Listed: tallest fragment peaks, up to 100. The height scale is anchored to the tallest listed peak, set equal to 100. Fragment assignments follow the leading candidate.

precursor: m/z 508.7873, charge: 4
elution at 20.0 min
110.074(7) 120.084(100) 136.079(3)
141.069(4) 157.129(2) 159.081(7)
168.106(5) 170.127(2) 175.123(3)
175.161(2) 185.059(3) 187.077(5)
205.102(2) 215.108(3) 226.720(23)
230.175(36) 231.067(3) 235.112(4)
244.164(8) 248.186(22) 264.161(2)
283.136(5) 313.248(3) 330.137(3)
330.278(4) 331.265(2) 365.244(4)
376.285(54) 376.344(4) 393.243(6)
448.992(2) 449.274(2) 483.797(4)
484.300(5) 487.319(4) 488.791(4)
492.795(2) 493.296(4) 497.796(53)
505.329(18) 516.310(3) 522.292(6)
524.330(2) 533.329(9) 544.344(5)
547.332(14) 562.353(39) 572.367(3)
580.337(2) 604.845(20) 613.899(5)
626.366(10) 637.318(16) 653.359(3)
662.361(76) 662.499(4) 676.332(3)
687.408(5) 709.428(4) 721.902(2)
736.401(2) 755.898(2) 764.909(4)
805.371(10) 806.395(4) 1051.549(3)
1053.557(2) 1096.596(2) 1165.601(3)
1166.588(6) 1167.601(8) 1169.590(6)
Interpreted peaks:
376.285,y1
505.329,y2
562.353,y3
709.428,y4
393.243,b1
522.292,b2
637.318,b3
497.796,b4++
547.332,b5++
604.845,b6++
662.361,b7++
487.319,y2-H2O
244.164,y2-H2O++
544.344,y3-H2O
488.791,b4-H2O++
653.359,b7-H2O++
755.898,b9-NH3++
365.244,a1
159.081,GE-CO internal
187.077,GE internal
205.102,FG internal
215.108,VD internal
231.067,DD internal
330.137,VDD internal
572.367,DK[+229.1629]V internal
687.408,DK[+229.1629]VD internal
120.084,F immonium
136.079,Y immonium
230.175,cleaved tag
Best match: [+229.1629]-YEDK[+229.1629]VDDFGEK[+229.1629], 99%
Elemental formula: C83[13C]12H145N16[15N]3O29
Matched intensity: 71%
Order taken from the database: none

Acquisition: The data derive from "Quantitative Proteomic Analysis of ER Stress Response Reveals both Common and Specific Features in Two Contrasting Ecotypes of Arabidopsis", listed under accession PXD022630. The specimen is from Arabidopsis thaliana. Recorded for this sample: material: whole seedlings. Proteins were digested with trypsin. Spectra were recorded on Q Exactive using HCD fragmentation.